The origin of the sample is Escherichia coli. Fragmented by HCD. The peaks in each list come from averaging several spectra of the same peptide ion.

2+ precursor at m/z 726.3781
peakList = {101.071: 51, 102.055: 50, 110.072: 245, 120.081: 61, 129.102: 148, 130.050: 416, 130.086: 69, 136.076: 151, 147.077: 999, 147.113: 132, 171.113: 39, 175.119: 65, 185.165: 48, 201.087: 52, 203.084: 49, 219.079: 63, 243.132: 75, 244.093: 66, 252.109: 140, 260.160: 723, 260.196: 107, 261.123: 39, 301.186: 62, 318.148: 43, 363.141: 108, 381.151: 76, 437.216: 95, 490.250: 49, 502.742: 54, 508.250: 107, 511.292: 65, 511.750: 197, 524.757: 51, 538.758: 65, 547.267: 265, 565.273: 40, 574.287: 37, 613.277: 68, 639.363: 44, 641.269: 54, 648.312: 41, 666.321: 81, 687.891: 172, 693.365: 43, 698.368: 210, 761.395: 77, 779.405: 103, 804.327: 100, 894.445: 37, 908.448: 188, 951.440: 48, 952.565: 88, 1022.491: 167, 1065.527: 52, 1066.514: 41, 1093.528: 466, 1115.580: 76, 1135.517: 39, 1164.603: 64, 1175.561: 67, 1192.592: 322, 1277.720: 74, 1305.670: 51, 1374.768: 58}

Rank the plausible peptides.
AEVHAGTLENAVIQ
Confidence in the match: 0.99
Next best: nothing close

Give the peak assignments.
147.077 [y1] | 260.160 [y2] | 1093.528 [b11] | 130.050 [y1-NH3] | 1192.592 [b12] | 547.267 [b11++] | 110.072 [immonium H] | 511.750 [b10++] | 908.448 [b9] | 1022.491 [b10] | 508.250 [b5] | 779.405 [b8] | 437.216 [b4] | 666.321 [b7] | 761.395 [b8-H2O] | 243.132 [y2-NH3] | 1175.561 [b12-NH3] | 244.093 [int EN] | 538.758 [b11-NH3++] | 1164.603 [a12] | 502.742 [b10-H2O++] | 1065.527 [a11] | 201.087 [b2] | 1305.670 [b13] | 101.071 [immonium Q] | 102.055 [immonium E] | 648.312 [b7-H2O] | 1066.514 [a11 M+1] | 565.273 [b6] | 171.113 [int AV]

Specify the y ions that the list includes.
y1 and y2.